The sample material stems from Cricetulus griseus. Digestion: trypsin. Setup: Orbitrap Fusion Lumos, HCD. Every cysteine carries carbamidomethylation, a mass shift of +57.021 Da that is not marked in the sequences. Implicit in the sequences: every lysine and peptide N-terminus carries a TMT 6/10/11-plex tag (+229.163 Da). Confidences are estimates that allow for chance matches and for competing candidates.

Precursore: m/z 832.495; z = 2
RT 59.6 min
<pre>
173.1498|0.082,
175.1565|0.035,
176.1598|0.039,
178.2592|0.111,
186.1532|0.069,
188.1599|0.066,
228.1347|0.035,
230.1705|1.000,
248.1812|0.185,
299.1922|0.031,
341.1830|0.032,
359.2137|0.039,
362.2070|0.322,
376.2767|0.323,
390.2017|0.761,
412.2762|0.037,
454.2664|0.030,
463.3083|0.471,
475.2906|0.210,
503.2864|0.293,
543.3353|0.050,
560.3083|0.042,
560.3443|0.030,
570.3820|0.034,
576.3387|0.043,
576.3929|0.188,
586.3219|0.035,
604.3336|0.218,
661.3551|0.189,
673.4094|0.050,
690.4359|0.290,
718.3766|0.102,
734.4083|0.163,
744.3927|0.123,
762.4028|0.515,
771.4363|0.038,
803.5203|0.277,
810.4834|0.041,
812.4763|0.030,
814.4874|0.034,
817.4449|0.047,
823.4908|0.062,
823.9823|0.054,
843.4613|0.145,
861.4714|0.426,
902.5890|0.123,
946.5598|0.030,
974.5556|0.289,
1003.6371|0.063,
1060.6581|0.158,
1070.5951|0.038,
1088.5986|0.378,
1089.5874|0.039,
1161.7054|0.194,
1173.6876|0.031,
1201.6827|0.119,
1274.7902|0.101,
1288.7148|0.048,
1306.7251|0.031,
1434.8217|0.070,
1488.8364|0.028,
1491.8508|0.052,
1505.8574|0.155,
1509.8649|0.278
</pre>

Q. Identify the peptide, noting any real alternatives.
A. CITGTVLNISK, 0.99

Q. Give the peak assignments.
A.
228.1347 → internal-LN
230.1705 → cleaved tag
362.2070 → a1
376.2767 → y1
390.2017 → b1
463.3083 → y2
475.2906 → a2
503.2864 → b2
576.3387 → a3
576.3929 → y3
586.3219 → b3-18
604.3336 → b3
661.3551 → b4
673.4094 → y4-17
690.4359 → y4
734.4083 → a5
744.3927 → b5-18
762.4028 → b5
803.5203 → y5
823.4908 → precursor-18(2+)
823.9823 → precursor-17(2+)
843.4613 → b6-18
861.4714 → b6
902.5890 → y6
946.5598 → a7
974.5556 → b7
1003.6371 → y7
1060.6581 → y8
1070.5951 → b8-18
1088.5986 → b8
1161.7054 → y9
1173.6876 → a9
1201.6827 → b9
1274.7902 → y10
1288.7148 → b10

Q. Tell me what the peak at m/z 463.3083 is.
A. It is y2 at m/z 463.3083: the last 2 residues (SK), charge 1+.

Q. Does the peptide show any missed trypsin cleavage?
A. The peptide contains none.

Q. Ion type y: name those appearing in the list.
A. y1, y2, y3, y4, y5, y6, y7, y8, y9 and y10.